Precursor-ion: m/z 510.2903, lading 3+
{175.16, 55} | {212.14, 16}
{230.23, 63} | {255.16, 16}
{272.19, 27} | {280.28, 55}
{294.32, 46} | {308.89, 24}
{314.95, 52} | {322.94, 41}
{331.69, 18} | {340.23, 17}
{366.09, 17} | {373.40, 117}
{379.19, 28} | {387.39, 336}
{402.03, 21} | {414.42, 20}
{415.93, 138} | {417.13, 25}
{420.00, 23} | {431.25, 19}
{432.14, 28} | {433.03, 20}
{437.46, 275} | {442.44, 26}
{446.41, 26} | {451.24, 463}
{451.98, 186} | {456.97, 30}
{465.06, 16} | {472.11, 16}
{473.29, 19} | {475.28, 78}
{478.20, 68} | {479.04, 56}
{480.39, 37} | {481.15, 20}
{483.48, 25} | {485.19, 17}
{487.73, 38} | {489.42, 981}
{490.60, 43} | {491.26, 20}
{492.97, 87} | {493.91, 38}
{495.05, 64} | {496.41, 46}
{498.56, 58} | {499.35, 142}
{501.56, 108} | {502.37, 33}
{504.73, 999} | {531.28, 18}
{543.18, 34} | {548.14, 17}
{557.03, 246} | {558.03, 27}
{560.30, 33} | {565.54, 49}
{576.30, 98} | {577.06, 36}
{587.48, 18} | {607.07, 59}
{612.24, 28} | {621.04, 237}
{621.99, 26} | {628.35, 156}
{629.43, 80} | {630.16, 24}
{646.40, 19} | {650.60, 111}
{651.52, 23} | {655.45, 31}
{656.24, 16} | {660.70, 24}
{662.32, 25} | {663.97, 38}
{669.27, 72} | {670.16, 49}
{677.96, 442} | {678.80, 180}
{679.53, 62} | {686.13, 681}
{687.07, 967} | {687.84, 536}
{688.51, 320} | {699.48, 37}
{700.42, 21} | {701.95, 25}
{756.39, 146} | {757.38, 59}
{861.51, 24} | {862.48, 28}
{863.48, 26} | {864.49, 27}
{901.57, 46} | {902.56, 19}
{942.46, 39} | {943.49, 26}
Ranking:
#1 [+229.1629]-K[+229.1629]GEGAPNQNR, 99%
PTMs: a TMT 6/10/11-plex tag on the N-terminus and a TMT 6/10/11-plex tag on K1
Elemental formula: C58[13C]8H111N19[15N]2O20
Theoretical neutral mass: 1527.8523 Da
Mass error: -2.1 ppm
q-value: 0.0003
Organism: Rattus norvegicus
Observed mass: 1527.849 Da
Peak identities: y1 175.16 | y5 628.35 | y6 699.48 | y7 756.39 | y9 942.46 | b3^2 387.39 | b4^2 415.93 | b5 901.57 | b5^2 451.24 | b7^2 557.03 | b8^2 621.04 | b9^2 677.96 | prec-18^3 504.73 | y5 13C 629.43 | y6 13C 700.42 | y7 13C 757.38 | b5 13C 902.56 | y9 13C 943.49

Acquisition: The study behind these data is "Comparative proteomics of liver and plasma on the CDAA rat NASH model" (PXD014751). Taxonomy: Rattus norvegicus. The sample: strain: Han Wistar (RjHan:WI); time: 12 weeks on diet; diet: CDAA and CSAA animals mixed in one TMT plex. For digestion, trypsin was used. The spectra come from Orbitrap Fusion Lumos, and fragmentation was by CID. Fragments were measured at unit resolution, so match them within 0.5 m/z.